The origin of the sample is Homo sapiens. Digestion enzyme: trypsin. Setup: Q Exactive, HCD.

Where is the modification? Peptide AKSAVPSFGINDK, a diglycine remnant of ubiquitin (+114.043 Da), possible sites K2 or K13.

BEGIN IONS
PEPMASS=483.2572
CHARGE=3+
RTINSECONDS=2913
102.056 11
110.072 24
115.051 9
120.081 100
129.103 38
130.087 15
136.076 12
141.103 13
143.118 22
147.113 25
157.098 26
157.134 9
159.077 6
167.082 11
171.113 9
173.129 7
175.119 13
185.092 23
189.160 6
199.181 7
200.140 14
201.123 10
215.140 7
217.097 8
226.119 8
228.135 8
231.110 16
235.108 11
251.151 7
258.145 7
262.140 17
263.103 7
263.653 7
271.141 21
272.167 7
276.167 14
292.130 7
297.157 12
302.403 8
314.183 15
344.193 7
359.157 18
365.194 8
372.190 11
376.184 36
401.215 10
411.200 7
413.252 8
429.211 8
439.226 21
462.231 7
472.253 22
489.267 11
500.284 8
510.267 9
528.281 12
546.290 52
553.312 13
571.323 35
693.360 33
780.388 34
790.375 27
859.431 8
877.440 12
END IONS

A fit to y5 at 546.290, b5 at 571.323 and y7 at 780.388 is obtained with K2 and not with K13. So it is K2: AK(gg)SAVPSFGINDK.

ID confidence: confident
Fragment matches: {"147.113": "y1", "262.140": "y2", "376.184": "y3", "489.267": "y4", "546.290": "y5", "693.360": "y6", "780.388": "y7", "877.440": "y8", "439.226": "y8++", "314.183": "b2", "401.215": "b3", "472.253": "b4", "571.323": "b5", "129.103": "y1-H2O", "130.087": "y1-NH3", "359.157": "y3-NH3", "528.281": "y5-H2O", "859.431": "y8-H2O", "297.157": "b2-NH3", "553.312": "b5-H2O", "143.118": "int(AV-CO)", "157.098": "int(PS-CO)", "159.077": "int(SA)", "167.082": "int(PS-H2O)", "171.113": "int(AV)", "185.092": "int(PS)", "200.140": "int(IN-CO)", "217.097": "int(SF-H2O)", "228.135": "int(IN)", "235.108": "int(SF)", "258.145": "int(SAV)", "292.130": "int(SFG)", "500.284": "int(K(gg)SAV)", "120.081": "immonium F"}